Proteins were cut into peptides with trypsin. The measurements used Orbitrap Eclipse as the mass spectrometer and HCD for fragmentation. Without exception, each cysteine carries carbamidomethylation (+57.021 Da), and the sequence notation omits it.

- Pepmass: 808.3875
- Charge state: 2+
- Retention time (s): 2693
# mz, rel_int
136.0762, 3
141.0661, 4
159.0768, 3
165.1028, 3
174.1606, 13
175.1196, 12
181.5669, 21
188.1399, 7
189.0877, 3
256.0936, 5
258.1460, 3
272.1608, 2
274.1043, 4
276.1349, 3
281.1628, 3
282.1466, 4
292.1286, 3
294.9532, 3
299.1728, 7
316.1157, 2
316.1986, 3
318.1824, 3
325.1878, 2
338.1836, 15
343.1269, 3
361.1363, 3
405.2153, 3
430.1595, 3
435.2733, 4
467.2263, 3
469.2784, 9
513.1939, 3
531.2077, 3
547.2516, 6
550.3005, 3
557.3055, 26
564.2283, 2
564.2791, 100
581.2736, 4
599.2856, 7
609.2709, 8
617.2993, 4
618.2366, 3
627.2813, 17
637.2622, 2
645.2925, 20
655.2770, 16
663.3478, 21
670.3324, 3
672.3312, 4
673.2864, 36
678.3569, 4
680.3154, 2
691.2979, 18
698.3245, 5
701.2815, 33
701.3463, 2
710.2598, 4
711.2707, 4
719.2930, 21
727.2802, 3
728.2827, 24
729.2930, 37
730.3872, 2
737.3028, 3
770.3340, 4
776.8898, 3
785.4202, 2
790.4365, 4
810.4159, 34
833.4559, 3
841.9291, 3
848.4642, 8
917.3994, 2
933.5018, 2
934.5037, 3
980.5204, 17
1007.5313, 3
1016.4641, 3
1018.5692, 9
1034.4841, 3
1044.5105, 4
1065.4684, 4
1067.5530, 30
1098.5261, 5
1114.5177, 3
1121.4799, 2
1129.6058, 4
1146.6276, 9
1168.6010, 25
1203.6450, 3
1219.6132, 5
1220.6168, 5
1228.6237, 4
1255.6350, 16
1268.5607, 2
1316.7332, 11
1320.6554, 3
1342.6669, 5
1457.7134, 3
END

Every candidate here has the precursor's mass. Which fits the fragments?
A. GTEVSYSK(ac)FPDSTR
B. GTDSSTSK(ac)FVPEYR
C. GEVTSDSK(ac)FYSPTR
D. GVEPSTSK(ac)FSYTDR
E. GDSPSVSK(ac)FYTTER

Candidate B. The counts of b and y ions that match are 4 for A, 14 for B, 1 for C, 2 for D and 2 for E.

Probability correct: 99%
Labelled peaks:
* 175.1196 = y1
* 338.1836 = y2
* 467.2263 = y3
* 564.2791 = y4
* 663.3478 = y5
* 810.4159 = y6
* 980.5204 = y7
* 1067.5530 = y8
* 1168.6010 = y9
* 1255.6350 = y10
* 1342.6669 = y11
* 159.0768 = b2
* 274.1043 = b3
* 361.1363 = b4
* 547.2516 = y4-NH3
* 141.0661 = b2-H2O
* 256.0936 = b3-H2O
* 343.1269 = b4-H2O
* 430.1595 = b5-H2O
* 531.2077 = b6-H2O
* 618.2366 = b7-H2O
* 1034.4841 = b10-H2O
* 405.2153 = internal SK(ac)F
* 136.0762 = Imm-Y